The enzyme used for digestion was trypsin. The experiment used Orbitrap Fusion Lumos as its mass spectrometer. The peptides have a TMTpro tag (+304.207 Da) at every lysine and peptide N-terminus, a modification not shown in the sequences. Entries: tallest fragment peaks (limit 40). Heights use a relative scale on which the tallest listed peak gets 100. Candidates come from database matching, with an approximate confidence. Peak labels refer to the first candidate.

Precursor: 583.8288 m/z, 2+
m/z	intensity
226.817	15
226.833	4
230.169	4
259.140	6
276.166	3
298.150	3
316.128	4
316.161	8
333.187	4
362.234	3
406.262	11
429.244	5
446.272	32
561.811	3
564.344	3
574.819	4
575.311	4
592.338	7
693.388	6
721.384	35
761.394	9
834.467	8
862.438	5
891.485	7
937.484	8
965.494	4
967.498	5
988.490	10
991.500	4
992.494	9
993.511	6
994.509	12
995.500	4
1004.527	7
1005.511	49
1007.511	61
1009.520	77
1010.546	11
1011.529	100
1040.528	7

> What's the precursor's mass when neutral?
1165.643 Da, where the mass equals 2 times (m/z − 1.00728).

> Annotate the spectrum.
259.140	y2-NH3
276.166	y2
316.161	y3-NH3
333.187	y3
406.262	b1
429.244	y4-NH3
446.272	y4
564.344	a2
574.819	prec-H2O++
575.311	y5
592.338	b2
693.388	a3
721.384	b3
761.394	y6
834.467	b4
891.485	b5

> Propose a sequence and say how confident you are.
TWELGTR (99%)

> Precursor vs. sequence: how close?
Error +1.2 ppm vs. calculated m/z 583.8281.

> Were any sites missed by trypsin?
None were missed.

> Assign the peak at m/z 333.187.
That's y3 at m/z 333.187, in other words the last 3 residues (GTR), charge 1+.

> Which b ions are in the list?
b1, b2, b3, b4 and b5.